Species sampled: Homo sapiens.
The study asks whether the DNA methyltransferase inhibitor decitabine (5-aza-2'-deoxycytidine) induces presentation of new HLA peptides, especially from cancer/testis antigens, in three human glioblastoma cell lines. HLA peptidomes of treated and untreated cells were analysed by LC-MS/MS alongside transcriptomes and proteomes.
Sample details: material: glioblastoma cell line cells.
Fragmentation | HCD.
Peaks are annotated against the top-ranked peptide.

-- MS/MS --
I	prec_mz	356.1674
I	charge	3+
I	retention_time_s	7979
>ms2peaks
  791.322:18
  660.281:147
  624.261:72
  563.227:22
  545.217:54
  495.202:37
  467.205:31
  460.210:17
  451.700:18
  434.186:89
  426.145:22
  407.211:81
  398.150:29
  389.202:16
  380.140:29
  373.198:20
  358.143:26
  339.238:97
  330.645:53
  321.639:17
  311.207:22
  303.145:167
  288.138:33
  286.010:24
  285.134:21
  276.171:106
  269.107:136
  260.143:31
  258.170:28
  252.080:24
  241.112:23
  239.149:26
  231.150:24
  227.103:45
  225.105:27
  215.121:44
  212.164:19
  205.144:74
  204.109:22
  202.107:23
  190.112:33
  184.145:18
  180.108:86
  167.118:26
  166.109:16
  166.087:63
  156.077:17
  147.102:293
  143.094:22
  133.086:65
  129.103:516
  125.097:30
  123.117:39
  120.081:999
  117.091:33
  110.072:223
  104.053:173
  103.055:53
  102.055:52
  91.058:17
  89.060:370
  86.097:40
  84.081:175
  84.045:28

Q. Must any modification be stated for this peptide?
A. No modification to report.

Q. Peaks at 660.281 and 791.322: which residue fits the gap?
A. Gap 131.041: methionine (M), residue mass 131.040.

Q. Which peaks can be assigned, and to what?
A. 166.09 -> y1 +F, 303.15 -> y2 +H, 434.19 -> y3 +M, 563.23 -> y4 +E, 660.28 -> y5 +P, 330.65 -> y5^2, 791.32 -> y6 +M, 460.21 -> y7^2 +K, 276.17 -> b2 +FK, 407.21 -> b3 +M, 204.11 -> b3^2, 285.13 -> y2-H2O, 545.22 -> y4-H2O, 321.64 -> y5-H2O^2, 451.70 -> y7-NH3^2, 389.20 -> b3-H2O, 227.10 -> PE internal, 241.11 -> MH-CO internal, 260.14 -> KM internal, 269.11 -> MH internal, 358.14 -> MPE internal, 380.14 -> EMH-H2O internal, 398.15 -> EMH internal, 495.20 -> PEMH internal, 84.05 -> immonium E-H2O, 84.08 -> immonium K-NH3, 102.06 -> immonium E, 104.05 -> immonium M, 110.07 -> immonium H, 120.08 -> immonium F

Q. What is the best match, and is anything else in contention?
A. FKMPEMHF (confidence 0.99)

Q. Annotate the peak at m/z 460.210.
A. The ion at m/z 460.210 is y7^2, corresponding to the last 7 residues (KMPEMHF), charge 2+.

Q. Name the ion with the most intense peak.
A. Assignment for m/z 120.081: immonium F, i.e. the immonium ion of phenylalanine.

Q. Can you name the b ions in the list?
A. b2 and b3.

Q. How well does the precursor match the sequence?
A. Against the calculated m/z of 356.1665, the error is +2.6 ppm.